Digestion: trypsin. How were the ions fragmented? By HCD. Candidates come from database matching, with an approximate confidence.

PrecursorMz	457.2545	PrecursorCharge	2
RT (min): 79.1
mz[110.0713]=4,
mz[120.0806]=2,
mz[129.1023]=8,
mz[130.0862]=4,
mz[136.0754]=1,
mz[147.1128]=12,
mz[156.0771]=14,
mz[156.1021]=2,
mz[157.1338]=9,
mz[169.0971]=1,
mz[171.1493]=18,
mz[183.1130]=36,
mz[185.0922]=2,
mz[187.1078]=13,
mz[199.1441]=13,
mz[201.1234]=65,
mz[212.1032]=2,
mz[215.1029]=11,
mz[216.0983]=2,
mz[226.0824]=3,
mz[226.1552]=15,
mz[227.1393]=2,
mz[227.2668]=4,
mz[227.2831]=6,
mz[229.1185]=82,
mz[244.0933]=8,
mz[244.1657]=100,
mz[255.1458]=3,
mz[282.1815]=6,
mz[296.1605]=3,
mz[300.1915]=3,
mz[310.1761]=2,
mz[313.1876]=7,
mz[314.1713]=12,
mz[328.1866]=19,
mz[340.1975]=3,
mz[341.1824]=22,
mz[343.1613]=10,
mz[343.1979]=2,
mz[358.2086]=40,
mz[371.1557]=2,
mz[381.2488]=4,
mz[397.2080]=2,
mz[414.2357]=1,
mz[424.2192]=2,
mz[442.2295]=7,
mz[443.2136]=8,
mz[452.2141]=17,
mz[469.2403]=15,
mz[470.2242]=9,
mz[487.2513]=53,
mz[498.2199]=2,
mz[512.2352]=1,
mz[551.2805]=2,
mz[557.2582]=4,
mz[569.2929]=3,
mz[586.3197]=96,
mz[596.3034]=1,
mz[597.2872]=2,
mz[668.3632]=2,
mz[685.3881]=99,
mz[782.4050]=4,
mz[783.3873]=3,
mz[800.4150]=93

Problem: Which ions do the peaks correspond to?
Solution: 147.1128 y1+ +K, 244.1657 y2+ +P, 358.2086 y3+ +N, 487.2513 y4+ +E, 586.3197 y5+ +V, 685.3881 y6+ +V, 343.1979 y6++, 800.4150 y7+ +D, 229.1185 b2+ +LD, 328.1866 b3+ +V, 129.1023 y1-H2O+, 130.0862 y1-NH3+, 226.1552 y2-H2O+, 227.1393 y2-NH3+, 340.1975 y3-H2O+, 341.1824 y3-NH3+, 469.2403 y4-H2O+, 470.2242 y4-NH3+, 569.2929 y5-NH3+, 668.3632 y6-NH3+, 782.4050 y7-H2O+, 783.3873 y7-NH3+, 310.1761 b3-H2O+, 201.1234 a2+, 300.1915 a3+, 171.1493 int. VV-CO, 187.1078 int. DV-CO, 199.1441 int. VV, 212.1032 int. NP, 215.1029 int. DV, 216.0983 int. EN-CO, 226.0824 int. EN-H2O, 244.0933 int. EN, 314.1713 int. DVV, 343.1613 int. VEN, 442.2295 int. VVEN, 443.2136 int. DVVE

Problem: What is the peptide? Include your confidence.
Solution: LDVVENPK - confident

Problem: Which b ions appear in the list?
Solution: b2 and b3.

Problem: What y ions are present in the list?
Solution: y1, y2, y3, y4, y5, y6 and y7.